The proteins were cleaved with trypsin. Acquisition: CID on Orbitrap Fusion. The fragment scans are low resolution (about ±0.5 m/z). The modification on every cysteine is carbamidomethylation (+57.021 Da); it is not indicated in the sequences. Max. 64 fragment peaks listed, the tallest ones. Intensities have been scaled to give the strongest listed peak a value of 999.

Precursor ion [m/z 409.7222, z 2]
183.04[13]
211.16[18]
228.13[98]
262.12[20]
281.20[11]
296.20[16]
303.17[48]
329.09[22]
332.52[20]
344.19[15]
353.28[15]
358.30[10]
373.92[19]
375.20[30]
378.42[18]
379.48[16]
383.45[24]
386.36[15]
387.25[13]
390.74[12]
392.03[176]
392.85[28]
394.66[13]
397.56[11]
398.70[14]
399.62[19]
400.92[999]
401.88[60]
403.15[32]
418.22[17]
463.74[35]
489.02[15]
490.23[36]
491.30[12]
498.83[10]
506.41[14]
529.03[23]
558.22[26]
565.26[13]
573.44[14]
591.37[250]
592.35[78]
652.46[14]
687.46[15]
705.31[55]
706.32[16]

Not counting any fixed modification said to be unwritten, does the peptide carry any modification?
Nope.

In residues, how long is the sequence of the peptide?
The peptide has 7 residues.

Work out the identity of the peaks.
262.12 y2 +SR, 375.20 y3 +L, 490.23 y4 +D, 591.37 y5 +T, 705.31 y6 +N, 228.13 b2 +IN, 329.09 b3 +T, 400.92 precursor-18^2+, 491.30 y4 M+1, 592.35 y5 M+1, 706.32 y6 M+1

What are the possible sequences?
{"INTDLSR": 0.98}

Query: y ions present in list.
y2, y3, y4, y5 and y6.

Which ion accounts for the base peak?
m/z 400.92 is assigned as precursor-18^2+, that is, the whole peptide after loss of water.

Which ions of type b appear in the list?
b2 and b3.